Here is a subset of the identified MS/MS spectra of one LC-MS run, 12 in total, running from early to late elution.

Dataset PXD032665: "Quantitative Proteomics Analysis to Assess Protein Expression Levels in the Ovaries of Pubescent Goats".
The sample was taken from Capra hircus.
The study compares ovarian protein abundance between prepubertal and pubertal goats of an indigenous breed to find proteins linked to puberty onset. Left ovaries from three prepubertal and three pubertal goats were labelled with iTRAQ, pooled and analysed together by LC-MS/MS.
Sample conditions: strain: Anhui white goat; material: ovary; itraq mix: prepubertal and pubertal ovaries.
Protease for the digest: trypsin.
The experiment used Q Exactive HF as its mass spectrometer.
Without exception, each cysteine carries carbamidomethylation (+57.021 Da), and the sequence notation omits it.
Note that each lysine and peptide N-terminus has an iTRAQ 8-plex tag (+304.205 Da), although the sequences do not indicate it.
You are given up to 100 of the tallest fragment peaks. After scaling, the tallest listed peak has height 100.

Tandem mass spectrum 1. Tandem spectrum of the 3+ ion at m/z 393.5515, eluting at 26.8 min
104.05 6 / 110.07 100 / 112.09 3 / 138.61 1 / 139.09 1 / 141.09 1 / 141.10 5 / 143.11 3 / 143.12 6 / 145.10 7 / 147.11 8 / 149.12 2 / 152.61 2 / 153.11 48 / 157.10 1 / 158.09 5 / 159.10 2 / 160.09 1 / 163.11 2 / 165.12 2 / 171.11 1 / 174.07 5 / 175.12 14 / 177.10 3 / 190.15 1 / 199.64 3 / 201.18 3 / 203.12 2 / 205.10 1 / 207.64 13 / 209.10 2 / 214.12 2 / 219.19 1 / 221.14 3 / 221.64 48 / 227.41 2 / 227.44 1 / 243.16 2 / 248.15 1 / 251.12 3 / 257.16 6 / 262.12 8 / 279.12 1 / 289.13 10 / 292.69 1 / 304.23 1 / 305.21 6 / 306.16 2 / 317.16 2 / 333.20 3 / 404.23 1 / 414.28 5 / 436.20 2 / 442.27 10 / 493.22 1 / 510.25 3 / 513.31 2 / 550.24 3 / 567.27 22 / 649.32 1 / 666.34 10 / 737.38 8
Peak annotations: 175.12 y1, 306.16 y2, 510.25 y4, 567.27 y5, 666.34 y6, 737.38 y7, 442.27 b1, 221.64 b1++, 513.31 b2, 257.16 b2++, 158.09 y1-NH3, 289.13 y2-NH3, 436.20 y3-NH3, 493.22 y4-NH3, 550.24 y5-NH3, 649.32 y6-NH3, 248.15 b2-H2O++, 414.28 a1, 157.10 int(VG), 171.11 int(AV), 177.10 int(GF-CO), 205.10 int(GF), 214.12 int(VGG), 251.12 int(FM-CO), 262.12 int(GGF), 279.12 int(FM), 104.05 imm M, 110.07 imm H, 112.09 imm R-NH3, 305.21 tag ion
Candidate: HAVGGFMR, very high, 99%
PTMs: only the fixed ones; Intensity explained: 68%; Backbone bonds with an ion: 6 of 7; Order not fixed by the main ion series: G5-F6

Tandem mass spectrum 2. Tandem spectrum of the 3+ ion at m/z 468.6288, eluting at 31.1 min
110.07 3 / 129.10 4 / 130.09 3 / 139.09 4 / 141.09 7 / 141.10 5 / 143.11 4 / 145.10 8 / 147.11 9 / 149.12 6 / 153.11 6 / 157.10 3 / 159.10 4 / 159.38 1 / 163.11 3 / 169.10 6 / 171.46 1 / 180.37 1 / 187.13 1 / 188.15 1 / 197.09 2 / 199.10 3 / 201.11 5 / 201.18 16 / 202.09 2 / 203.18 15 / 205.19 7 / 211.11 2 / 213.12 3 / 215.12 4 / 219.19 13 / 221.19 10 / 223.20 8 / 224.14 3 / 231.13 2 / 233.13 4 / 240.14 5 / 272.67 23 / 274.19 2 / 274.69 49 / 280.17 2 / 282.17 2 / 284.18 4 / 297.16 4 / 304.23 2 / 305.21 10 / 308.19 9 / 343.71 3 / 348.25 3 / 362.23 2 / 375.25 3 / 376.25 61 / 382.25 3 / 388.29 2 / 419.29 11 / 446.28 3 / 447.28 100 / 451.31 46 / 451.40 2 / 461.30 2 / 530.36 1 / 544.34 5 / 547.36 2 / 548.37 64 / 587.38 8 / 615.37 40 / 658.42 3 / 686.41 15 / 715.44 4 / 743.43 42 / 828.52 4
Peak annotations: 451.31 y1, 548.37 y2, 274.69 y2++, 376.25 b1, 447.28 b2, 544.34 b3, 615.37 b4, 686.41 b5, 743.43 b6, 530.36 y2-H2O, 348.25 a1, 419.29 a2, 587.38 a4, 658.42 a5, 169.10 int(AP), 297.16 int(PAAG), 305.21 tag ion
Candidate: AAPAAGLPK, very high, 99%
PTMs: only the fixed ones; Intensity explained: 65%; Backbone bonds with an ion: 8 of 8; Order not fixed by the main ion series: none

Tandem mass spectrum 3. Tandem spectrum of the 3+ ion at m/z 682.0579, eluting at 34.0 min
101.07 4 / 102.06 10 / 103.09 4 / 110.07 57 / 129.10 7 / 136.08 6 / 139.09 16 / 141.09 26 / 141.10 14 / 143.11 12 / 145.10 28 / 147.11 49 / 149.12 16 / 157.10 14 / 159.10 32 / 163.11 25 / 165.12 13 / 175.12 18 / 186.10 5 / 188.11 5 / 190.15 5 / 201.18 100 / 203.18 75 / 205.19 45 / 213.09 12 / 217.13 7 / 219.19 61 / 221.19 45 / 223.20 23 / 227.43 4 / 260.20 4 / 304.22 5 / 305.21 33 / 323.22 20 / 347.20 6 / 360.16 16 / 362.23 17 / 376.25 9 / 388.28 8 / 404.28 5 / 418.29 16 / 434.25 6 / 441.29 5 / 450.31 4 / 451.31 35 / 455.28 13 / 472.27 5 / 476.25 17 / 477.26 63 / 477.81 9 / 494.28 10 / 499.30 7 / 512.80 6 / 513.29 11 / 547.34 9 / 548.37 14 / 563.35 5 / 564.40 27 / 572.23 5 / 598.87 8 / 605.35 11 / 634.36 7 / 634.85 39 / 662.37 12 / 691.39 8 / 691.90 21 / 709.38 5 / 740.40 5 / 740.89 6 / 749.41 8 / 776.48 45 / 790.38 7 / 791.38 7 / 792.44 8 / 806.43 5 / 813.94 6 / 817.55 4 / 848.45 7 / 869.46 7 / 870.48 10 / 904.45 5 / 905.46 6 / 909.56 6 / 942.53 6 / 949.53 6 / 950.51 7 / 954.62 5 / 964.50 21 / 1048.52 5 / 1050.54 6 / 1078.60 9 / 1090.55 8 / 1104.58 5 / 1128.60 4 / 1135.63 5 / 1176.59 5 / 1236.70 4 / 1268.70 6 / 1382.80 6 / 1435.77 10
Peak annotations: 451.31 y1, 564.40 y2, 776.48 y4, 1135.63 y7, 362.23 b1, 477.26 b2, 909.56 b3, 455.28 b3++, 1268.70 b6, 634.85 b6++, 740.89 b8++, 305.21 tag ion
Candidate: GDKPFDPDLK, high, 90%
PTMs: only the fixed ones; Intensity explained: 20%; Backbone bonds with an ion: 6 of 9; Order not fixed by the main ion series: P4-D6, P7-D8

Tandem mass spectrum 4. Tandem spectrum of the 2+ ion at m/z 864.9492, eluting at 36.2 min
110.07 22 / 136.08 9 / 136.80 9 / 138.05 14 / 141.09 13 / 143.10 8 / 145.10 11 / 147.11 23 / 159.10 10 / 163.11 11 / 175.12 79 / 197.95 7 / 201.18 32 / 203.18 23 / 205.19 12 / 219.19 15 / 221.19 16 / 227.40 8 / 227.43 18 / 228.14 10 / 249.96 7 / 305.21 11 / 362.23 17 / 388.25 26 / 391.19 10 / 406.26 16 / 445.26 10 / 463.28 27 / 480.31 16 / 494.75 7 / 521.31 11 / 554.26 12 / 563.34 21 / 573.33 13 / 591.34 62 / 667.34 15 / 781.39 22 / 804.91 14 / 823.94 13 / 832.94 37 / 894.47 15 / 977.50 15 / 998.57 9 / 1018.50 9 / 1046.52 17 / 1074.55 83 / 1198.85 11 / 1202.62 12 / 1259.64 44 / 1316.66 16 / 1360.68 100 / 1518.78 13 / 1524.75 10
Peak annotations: 175.12 y1, 391.19 y3, 554.26 y4, 667.34 y5, 781.39 y6, 894.47 y7, 406.26 b1, 463.28 b2, 591.34 b3, 977.50 y8-CH4SO, 1074.55 y9-CH4SO, 1202.62 y10-CH4SO, 1259.64 y11-CH4SO, 445.26 b2-H2O, 573.33 b3-H2O, 563.34 a3, 832.94 p-CH4SO++, 136.08 imm Y, 305.21 tag ion
Candidate: TGQPM(+15.99)INLYTDR, very high, 99%
PTMs: oxidation on M5; Intensity explained: 48%; Backbone bonds with an ion: 9 of 11; Order not fixed by the main ion series: P4-M5, T10-D11

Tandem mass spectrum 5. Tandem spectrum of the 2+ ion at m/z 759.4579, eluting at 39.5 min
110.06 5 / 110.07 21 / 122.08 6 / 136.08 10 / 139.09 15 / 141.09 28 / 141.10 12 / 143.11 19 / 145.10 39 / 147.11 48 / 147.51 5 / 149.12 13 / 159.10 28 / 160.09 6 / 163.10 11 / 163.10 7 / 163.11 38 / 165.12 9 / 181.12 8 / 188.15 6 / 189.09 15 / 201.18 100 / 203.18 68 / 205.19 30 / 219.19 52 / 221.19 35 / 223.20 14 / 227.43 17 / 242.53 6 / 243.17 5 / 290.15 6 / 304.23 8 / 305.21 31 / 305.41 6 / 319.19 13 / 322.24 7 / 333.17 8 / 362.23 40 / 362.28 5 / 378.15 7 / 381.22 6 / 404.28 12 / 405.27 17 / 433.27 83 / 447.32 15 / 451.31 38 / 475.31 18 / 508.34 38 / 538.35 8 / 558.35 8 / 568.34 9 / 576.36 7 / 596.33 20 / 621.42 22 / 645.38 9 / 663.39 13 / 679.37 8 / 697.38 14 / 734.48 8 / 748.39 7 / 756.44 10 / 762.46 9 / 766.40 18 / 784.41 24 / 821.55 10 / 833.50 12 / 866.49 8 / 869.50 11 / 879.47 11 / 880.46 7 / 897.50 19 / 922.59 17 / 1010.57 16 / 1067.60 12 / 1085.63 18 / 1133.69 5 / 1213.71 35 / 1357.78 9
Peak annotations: 451.31 y1, 508.34 y2, 621.42 y3, 821.55 y5, 922.59 y6, 1085.63 y7, 433.27 b1, 596.33 b2, 697.38 b3, 784.41 b4, 897.50 b5, 1010.57 b6, 1067.60 b7, 679.37 b3-H2O, 766.40 b4-H2O, 880.46 b5-NH3, 405.27 a1, 568.34 a2, 869.50 a5, 136.08 imm Y, 305.21 tag ion
Candidate: QYTSLLGK, very high, 99%
PTMs: only the fixed ones; Intensity explained: 31%; Backbone bonds with an ion: 7 of 7; Order not fixed by the main ion series: none

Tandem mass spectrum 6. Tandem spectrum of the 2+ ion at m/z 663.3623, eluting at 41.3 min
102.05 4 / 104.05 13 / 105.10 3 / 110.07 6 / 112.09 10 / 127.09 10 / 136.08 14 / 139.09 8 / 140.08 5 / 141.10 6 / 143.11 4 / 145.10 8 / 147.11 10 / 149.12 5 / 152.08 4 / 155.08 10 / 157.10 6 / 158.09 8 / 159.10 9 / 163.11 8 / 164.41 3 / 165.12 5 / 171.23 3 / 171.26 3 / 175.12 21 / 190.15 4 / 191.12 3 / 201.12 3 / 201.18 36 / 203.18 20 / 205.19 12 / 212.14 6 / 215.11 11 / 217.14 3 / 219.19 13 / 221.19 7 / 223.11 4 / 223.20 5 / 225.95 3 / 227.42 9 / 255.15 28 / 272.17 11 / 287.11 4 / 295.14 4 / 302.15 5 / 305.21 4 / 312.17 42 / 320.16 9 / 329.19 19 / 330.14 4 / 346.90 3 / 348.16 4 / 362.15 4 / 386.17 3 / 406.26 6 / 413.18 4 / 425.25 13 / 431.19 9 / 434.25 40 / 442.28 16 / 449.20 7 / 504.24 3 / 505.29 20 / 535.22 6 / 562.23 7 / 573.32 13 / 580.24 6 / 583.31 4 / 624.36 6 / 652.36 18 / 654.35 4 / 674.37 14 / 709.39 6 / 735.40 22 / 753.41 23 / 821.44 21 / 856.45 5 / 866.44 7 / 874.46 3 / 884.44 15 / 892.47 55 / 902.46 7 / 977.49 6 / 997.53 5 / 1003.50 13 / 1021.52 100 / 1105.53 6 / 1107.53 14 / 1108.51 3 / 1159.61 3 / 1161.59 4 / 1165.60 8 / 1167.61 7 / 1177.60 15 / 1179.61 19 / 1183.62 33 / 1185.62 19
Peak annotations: 175.12 y1, 272.17 y2, 329.19 y3, 442.28 y4, 573.32 y5, 674.37 y6, 821.44 y7, 892.47 y8, 434.25 b1, 505.29 b2, 652.36 b3, 753.41 b4, 884.44 b5, 997.53 b6, 158.09 y1-NH3, 255.15 y2-NH3, 312.17 y3-NH3, 425.25 y4-NH3, 874.46 y8-H2O, 735.40 b4-H2O, 866.44 b5-H2O, 406.26 a1, 624.36 a3, 856.45 a5, 654.35 p-H2O++, 127.09 int(GP-CO), 155.08 int(GP), 302.15 int(MIG), 320.16 int(AFT), 102.05 imm E, 104.05 imm M, 112.09 imm R-NH3, 305.21 tag ion
Candidate: EAFTMIGPR, very high, 99%
PTMs: only the fixed ones; Intensity explained: 46%; Backbone bonds with an ion: 8 of 8; Order not fixed by the main ion series: none

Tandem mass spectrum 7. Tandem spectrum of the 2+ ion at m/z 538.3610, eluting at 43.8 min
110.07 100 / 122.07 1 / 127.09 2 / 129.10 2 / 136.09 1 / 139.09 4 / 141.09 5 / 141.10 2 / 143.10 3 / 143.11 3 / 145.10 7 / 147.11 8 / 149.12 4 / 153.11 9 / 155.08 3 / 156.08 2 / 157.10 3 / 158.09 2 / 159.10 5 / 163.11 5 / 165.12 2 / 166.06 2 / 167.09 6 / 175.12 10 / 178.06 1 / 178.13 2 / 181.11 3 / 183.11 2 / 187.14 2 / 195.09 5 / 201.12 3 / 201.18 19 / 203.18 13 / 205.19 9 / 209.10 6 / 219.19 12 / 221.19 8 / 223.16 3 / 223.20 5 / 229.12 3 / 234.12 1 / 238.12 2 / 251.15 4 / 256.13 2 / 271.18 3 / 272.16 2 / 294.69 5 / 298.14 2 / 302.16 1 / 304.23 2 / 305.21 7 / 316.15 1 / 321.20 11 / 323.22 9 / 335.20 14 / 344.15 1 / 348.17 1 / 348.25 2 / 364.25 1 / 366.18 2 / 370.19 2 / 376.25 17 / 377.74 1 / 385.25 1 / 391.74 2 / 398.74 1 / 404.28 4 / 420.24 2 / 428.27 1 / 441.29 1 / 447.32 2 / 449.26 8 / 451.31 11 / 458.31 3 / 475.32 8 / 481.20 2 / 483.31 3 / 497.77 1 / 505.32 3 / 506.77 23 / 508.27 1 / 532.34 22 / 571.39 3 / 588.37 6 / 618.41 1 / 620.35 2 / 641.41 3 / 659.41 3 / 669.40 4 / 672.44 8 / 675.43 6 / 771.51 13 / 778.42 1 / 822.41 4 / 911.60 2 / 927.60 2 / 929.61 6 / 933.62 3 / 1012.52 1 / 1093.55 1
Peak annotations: 175.12 y1, 458.31 y4, 571.39 y5, 672.44 y6, 404.28 b1, 505.32 b2, 618.41 b3, 675.43 b4, 158.09 y1-NH3, 271.18 y2-NH3, 441.29 y4-NH3
Candidate: VTLGLIR, high, 90%
PTMs: only the fixed ones; Intensity explained: 8%; Backbone bonds with an ion: 5 of 6; Order not fixed by the main ion series: none

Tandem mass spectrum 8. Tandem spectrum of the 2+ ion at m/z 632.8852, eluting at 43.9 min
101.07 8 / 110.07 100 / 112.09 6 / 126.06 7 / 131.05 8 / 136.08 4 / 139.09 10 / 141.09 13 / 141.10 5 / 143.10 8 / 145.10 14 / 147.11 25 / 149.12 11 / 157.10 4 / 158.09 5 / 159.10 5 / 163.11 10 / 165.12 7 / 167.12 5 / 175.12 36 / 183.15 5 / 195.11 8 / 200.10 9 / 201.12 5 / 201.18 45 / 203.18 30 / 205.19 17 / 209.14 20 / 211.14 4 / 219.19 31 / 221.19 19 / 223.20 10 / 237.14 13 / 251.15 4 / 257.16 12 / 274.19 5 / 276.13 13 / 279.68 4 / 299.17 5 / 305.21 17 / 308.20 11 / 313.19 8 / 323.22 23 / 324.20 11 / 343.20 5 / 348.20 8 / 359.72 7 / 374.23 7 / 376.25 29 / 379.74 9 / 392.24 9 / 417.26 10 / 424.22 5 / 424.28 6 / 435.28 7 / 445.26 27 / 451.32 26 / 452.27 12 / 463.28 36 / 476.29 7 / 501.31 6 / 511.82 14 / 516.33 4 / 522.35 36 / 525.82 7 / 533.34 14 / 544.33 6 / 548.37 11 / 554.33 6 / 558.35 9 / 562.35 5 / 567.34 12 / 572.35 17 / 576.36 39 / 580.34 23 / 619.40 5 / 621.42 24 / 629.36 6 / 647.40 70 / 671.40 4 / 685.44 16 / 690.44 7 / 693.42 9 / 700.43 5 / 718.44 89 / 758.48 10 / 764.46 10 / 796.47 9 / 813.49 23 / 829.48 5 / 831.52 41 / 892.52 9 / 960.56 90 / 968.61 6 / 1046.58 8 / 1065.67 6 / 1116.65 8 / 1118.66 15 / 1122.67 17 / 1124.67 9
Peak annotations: 175.12 y1, 274.19 y2, 501.31 y4, 572.35 y5, 685.44 y6, 813.49 y7, 452.27 b1, 580.34 b2, 693.42 b3, 764.46 b4, 892.52 b5, 158.09 y1-NH3, 257.16 y2-NH3, 796.47 y7-NH3, 424.28 a1, 101.07 imm Q, 112.09 imm R-NH3
Candidate: FQIAQVVR, high, 90%
PTMs: only the fixed ones; Intensity explained: 14%; Backbone bonds with an ion: 7 of 7; Order not fixed by the main ion series: none
Probable second peptide in the scan: ASLAALPPLHVAK [z=3] - 451.32 y1, 463.28 b2, 522.35 y2, 576.36 b3, 621.42 y3, 647.40 b4, 718.44 b5, 758.48 y4, 831.52 b6, 968.61 y6, 1065.67 y7

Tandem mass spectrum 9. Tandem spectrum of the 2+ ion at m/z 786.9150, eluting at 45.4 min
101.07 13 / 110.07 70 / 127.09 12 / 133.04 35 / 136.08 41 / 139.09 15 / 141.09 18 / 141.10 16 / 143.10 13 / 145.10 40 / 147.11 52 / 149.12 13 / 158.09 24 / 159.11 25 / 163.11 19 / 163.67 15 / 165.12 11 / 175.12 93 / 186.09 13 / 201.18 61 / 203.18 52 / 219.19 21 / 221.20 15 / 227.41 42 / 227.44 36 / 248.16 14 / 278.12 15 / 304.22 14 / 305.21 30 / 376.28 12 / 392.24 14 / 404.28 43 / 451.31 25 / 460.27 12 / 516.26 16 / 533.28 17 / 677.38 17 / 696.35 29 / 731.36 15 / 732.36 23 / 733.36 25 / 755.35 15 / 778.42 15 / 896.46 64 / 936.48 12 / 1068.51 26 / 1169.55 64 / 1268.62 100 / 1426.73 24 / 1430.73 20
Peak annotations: 175.12 y1, 533.28 y4, 696.35 y5, 896.46 y7, 1068.51 y9, 1169.55 y10, 404.28 b1, 677.38 b4, 778.42 b5, 158.09 y1-NH3, 516.26 y4-NH3, 1268.62 b9-NH3, 376.28 a1, 136.08 imm Y
Candidate: VTGDTVYNMLR, very high, 99%
PTMs: only the fixed ones; Intensity explained: 39%; Backbone bonds with an ion: 7 of 10; Order not fixed by the main ion series: G3-D4, N8-L10

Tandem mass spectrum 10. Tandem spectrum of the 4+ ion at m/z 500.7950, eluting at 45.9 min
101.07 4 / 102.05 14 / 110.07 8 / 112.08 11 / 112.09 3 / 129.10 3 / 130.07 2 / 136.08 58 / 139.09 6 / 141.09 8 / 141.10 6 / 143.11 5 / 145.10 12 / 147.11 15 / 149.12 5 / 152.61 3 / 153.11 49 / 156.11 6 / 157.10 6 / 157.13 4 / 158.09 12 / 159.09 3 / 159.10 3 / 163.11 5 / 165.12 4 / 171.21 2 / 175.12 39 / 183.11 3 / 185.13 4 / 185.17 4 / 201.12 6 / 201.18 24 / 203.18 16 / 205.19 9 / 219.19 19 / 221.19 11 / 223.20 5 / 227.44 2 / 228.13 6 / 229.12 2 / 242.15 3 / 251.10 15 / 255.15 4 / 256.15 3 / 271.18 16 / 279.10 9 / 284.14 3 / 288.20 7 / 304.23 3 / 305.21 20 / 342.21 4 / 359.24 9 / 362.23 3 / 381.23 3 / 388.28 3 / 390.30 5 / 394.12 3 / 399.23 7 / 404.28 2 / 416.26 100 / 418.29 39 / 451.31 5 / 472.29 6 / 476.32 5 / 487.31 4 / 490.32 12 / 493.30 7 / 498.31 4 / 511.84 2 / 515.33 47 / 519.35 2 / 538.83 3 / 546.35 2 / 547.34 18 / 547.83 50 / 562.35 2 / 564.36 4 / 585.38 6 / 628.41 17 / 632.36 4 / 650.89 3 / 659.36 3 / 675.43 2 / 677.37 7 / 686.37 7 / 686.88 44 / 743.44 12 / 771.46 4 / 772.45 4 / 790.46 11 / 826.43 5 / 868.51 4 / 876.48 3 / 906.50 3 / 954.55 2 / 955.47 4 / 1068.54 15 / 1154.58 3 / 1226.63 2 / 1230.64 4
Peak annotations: 175.12 y1, 288.20 y2, 359.24 y3, 416.26 y4, 515.33 y5, 628.41 y6, 743.44 y7, 906.50 y8, 418.29 b1, 547.34 b2, 490.32 b3++, 547.83 b4++, 686.88 b6++, 158.09 y1-NH3, 271.18 y2-NH3, 342.21 y3-NH3, 399.23 y4-NH3, 498.31 y5-NH3, 538.83 b4-H2O++, 390.30 a1, 519.35 a2, 129.10 int(VG-CO), 157.10 int(VG), 157.13 int(AL-CO), 185.13 int(AL), 201.12 int(DL-CO), 228.13 int(VGA), 229.12 int(DL), 242.15 int(GAL), 251.10 int(DY-CO), 279.10 int(DY), 394.12 int(DYD), 562.35 int(EK), 659.36 int(EKD-H2O), 677.37 int(EKD), 826.43 int(KDYD), 102.05 imm E, 112.09 imm R-NH3, 136.08 imm Y, 305.21 tag ion
Candidate: LEKDYDLVGALR, very high, 99%
PTMs: only the fixed ones; Intensity explained: 62%; Backbone bonds with an ion: 11 of 11; Order not fixed by the main ion series: none

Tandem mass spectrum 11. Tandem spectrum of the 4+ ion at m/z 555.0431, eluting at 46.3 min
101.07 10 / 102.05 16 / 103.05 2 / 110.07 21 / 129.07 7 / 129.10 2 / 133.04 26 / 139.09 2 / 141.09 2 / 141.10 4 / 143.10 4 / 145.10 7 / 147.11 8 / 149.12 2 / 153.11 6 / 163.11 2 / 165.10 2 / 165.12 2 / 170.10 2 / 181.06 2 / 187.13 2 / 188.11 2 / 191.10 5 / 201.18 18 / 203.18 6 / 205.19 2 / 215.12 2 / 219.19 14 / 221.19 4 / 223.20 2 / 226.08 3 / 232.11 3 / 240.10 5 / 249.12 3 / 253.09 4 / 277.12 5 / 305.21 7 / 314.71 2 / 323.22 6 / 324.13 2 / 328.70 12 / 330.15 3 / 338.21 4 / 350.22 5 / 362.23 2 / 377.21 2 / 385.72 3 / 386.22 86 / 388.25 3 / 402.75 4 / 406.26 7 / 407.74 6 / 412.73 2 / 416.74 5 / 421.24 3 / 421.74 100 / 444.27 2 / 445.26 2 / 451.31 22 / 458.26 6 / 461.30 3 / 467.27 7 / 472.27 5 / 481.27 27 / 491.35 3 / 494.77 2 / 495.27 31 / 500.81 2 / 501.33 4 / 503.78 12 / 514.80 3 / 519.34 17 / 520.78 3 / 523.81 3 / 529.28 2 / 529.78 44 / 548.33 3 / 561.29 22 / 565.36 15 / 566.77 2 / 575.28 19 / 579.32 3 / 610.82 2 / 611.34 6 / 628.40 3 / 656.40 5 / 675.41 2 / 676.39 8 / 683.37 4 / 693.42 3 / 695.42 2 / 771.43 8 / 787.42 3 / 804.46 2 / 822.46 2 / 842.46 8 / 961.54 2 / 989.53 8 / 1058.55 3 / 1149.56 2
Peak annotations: 451.31 y1, 565.36 y2, 693.42 y3, 822.46 y4, 406.26 b1, 519.34 b2, 656.40 b3, 328.70 b3++, 771.43 b4, 386.22 b4++, 842.46 b5, 421.74 b5++, 989.53 b6, 495.27 b6++, 1149.56 b7, 575.28 b7++, 548.33 y2-NH3, 675.41 y3-H2O, 676.39 y3-NH3, 501.33 b2-H2O, 377.21 b4-H2O++, 412.73 b5-H2O++, 491.35 a2, 628.40 a3, 961.54 a6, 249.12 int(FE-CO), 253.09 int(HD), 277.12 int(FE), 324.13 int(HDA), 101.07 imm Q, 102.05 imm E, 110.07 imm H, 133.04 imm C(cam), 305.21 tag ion
Candidate: TLHDAFCVFEQNK, very high, 99%
PTMs: only the fixed ones; Intensity explained: 58%; Backbone bonds with an ion: 11 of 12; Order not fixed by the main ion series: V8-F9

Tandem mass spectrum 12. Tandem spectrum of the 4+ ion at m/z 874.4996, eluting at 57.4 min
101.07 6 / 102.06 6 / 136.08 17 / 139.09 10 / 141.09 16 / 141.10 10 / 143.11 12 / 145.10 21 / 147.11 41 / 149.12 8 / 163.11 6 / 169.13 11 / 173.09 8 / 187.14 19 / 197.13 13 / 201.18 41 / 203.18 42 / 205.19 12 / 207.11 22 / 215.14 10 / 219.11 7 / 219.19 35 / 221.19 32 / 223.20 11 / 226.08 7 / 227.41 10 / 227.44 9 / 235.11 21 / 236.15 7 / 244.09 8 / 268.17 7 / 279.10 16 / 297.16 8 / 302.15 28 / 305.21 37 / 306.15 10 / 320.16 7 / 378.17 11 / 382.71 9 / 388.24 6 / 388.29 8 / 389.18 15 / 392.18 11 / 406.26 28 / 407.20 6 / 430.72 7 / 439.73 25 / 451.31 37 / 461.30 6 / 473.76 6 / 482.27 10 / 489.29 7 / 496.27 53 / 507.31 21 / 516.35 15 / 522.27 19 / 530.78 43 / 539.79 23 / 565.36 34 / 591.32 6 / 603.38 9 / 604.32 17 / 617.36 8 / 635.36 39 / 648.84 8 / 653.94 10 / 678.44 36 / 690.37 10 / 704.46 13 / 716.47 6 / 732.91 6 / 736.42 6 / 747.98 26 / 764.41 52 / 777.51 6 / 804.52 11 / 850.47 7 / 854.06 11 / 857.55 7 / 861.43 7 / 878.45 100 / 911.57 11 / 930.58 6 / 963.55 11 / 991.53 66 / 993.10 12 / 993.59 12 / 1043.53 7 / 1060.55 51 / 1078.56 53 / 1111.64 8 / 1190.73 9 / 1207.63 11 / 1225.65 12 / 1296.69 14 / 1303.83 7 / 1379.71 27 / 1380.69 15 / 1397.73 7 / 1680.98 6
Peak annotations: 451.31 y1, 565.36 y2, 678.44 y3, 777.51 y4, 653.94 y6++, 704.46 y7++, 747.98 y8++, 804.52 y9++, 854.06 y10++, 911.57 y11++, 993.10 y12++, 406.26 b1, 507.31 b2, 635.36 b3, 764.41 b4, 878.45 b5, 991.53 b6, 1078.56 b7, 1225.65 b8, 1296.69 b9, 1397.73 b10, 857.55 y5-NH3, 489.29 b2-H2O, 617.36 b3-H2O, 861.43 b5-NH3, 1060.55 b7-H2O, 1207.63 b8-H2O, 1379.71 b10-H2O, 1380.69 b10-NH3, 736.42 a4, 169.13 int(PV-CO), 173.09 int(AT), 187.14 int(TI-CO), 197.13 int(PV), 207.11 int(SF-CO), 215.14 int(TI), 219.11 int(FA), 226.08 int(EN-H2O), 235.11 int(SF), 244.09 int(EN), 279.10 int(YD), 302.15 int(FAT-H2O), 306.15 int(SFA), 320.16 int(FAT), 378.17 int(YDV), 392.18 int(IYD), 407.20 int(SFAT), 101.07 imm Q, 102.06 imm E, 136.08 imm Y
Candidate: TTQENISFATIYDVLSTKPVLNK, very high, 99%
PTMs: only the fixed ones; Intensity explained: 57%; Backbone bonds with an ion: 21 of 22; Order not fixed by the main ion series: K18-P19